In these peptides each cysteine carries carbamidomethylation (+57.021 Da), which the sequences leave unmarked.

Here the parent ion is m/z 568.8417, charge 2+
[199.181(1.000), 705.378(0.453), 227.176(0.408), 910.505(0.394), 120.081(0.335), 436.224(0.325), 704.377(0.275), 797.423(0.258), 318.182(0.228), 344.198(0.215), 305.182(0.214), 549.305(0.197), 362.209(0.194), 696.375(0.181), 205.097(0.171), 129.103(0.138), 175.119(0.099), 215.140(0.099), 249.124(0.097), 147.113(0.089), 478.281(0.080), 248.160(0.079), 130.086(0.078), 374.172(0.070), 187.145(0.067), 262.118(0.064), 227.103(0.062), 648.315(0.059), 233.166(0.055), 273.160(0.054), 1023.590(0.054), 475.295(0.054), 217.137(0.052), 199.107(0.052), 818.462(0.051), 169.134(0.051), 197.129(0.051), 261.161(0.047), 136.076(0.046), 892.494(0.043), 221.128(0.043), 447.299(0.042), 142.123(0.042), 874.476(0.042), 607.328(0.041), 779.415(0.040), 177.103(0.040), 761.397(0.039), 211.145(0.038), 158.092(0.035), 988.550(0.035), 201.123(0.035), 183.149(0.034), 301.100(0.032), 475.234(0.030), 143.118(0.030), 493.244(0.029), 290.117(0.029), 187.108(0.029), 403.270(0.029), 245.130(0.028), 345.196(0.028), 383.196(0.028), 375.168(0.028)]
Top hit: IIITFLMGTK
Estimated probability: 0.99
Modified residues: none
Chemical formula: C54H93N11O13S
Theoretical neutral mass: 1135.6675 Da
Intensity explained: 66%
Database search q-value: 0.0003
Residues whose order the peaks leave open: none
Labelled peaks: 120.081 imm F, 129.103 y1-H2O+, 130.086 y1-NH3+, 147.113 y1+, 187.145 int. IT-CO, 197.129 int. IT-H2O, 199.181 a2+, 215.140 int. IT, 217.137 int. LM-CO, 221.128 int. TF-CO, 227.176 b2+, 233.166 int. FL-CO, 245.130 int. LM, 248.160 y2+, 249.124 int. TF, 261.161 int. FL, 290.117 int. MGT, 305.182 y3+, 344.198 int. ITF-H2O, 362.209 int. ITF, 436.224 y4+, 475.295 int. IITF, 549.305 y5+, 696.375 y6+, 779.415 y7-H2O+, 797.423 y7+, 892.494 y8-H2O+, 910.505 y8+, 1023.590 y9+

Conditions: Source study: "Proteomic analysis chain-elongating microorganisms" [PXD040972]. Cell pellets lysed by bead beating in TEAB/NaDOC/B-PER, TCA precipitation, reduction, alkylation, trypsin digestion, HLB SPE; nanoLC C18 (EASY-nLC 1200) with Q Exactive Plus Orbitrap, DDA top 10, label-free quantification. The sample: organism: Clostridium kluyveri-dominated enrichment culture; material: cell pellet; medium: mineral medium. Protease used: trypsin. Tandem mass spectra were obtained by HCD.